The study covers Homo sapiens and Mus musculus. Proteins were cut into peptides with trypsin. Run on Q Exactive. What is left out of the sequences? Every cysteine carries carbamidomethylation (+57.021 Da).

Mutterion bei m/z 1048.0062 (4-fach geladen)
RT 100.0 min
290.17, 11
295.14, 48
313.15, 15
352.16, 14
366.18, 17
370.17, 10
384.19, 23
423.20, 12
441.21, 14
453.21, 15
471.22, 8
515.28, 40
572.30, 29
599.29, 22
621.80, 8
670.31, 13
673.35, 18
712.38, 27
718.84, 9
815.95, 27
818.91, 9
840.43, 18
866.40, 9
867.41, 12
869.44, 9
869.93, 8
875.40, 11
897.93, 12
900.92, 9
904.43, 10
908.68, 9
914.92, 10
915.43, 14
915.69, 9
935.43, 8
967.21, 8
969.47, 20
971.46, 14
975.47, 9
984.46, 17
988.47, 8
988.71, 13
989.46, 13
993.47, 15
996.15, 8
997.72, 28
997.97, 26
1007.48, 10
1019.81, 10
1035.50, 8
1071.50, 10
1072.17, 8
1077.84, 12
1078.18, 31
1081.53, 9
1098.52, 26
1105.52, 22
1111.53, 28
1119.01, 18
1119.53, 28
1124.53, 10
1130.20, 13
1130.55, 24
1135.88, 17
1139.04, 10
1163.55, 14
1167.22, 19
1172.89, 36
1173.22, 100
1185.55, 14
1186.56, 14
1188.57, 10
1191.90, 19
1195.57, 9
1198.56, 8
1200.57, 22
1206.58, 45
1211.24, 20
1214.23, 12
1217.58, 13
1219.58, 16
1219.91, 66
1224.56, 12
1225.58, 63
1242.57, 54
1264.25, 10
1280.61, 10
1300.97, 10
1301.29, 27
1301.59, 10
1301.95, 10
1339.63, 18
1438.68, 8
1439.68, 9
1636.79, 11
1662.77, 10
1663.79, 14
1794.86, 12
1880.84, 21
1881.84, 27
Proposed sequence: LYQGHLQEESGPPPESMPKMPPRTPAEASSTGQTGPQSAL
Confidence in the match: very likely, 90%
Mods: none
Elemental formula: C179H282N50O62S2
Calculated mass: 4187.9892 Da
Precursor error: +1.5 ppm
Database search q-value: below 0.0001
Protein's organism: Homo sapiens
Fragment matches:
290.17: y3
515.28: y5
572.30: y6
673.35: y7
599.29: b5
712.38: b6
840.43: b7
969.47: b8
1098.52: b9
1185.55: b10
1242.57: b11
621.80: b11 2+
1339.63: b12
670.31: b12 2+
718.84: b13 2+
1662.77: b15
875.40: b16 2+
1880.84: b17
989.46: b18 2+
1119.01: b20 2+
1130.20: b32 3+
1172.89: b33 3+
1206.58: b34 3+
1225.58: b35 3+
1186.56: y13-H2O
1224.56: b11-H2O
866.40: b16-H2O 2+
295.14: int(PQS-H2O)
313.15: int(PQS)
370.17: int(GPQS)
384.19: int(QTGP)
1119.53: b20 2+ M+1
1173.22: b33 3+ M+1
1663.79: b15 M+1
1881.84: b17 M+1